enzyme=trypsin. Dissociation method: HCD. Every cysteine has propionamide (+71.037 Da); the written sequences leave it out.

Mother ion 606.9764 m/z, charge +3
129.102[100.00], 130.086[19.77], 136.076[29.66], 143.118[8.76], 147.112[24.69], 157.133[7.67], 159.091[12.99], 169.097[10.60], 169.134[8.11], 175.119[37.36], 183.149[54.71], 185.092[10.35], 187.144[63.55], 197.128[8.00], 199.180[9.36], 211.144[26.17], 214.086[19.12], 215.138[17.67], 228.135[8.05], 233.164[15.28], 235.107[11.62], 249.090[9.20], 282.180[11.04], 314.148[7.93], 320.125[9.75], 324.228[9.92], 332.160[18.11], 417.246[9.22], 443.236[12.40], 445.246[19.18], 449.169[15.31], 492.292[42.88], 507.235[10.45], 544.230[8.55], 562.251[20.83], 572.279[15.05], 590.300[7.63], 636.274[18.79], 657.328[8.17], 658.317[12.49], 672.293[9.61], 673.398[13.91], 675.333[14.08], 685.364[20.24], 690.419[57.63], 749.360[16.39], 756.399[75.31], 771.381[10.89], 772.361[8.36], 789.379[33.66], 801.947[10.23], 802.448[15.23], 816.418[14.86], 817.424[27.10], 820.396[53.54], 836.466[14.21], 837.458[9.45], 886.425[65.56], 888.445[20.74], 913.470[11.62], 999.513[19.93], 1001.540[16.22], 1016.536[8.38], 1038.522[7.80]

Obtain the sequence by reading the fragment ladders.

Given a precursor m/z of 606.9764 and a charge of 3+, the neutral mass equals 1817.907 Da.

y ladder as read from the C-terminus, with water plus a proton (19.018) as the base:
y1 175.119: +156.101 = R
y 507.235: +332.116 = an unassigned stretch
y 636.274: +129.039 = E
y 749.360: +113.086 = L/I
y 820.396: +71.036 = A
Taking the last y ion from MH+ leaves 998.52 = an unassigned stretch

b ladder as read from the N-terminus, with a proton (1.007) as the base:
b2 249.090: +248.083 = possibly M(+15.99) + T (order not shown)
b3 320.125: +71.035 = A
b4 449.169: +129.044 = E
b5 562.251: +113.082 = L/I
b6 675.333: +113.082 = L/I
b7 789.379: +114.046 = N
b8 886.425: +97.046 = P
b9 999.513: +113.088 = L/I

That gives [248.083 Da]AELLNPLALE[332.116 Da]R; these steps do not settle the rest. Each L may be isoleucine.

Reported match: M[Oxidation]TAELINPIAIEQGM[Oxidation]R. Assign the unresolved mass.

The gap of 248.083 is M[Oxidation]T, calculated 248.083.
The gap of 332.116 is QGM[Oxidation], calculated 332.115.
Calculated mass 1817.902 Da; observed 1817.907 Da.

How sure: firm, 99%
Peaks accounted for: y7-CH4SO (756.40) | b8 (886.43) | y7 (820.40) | y1 (175.12) | b7 (789.38) | b5 (562.25) | y6-CH4SO (685.36) | b9 (999.51) | y5 (636.27) | y6 (749.36) | b4 (449.17) | y5-CH4SO (572.28) | b6 (675.33) | y4-CH4SO (443.24) | internal PIA (282.18) | y4 (507.24) | b2-CH4SO (185.09) | b3 (320.13) | b2 (249.09) | b7-NH3 (772.36) | b6-H2O (657.33)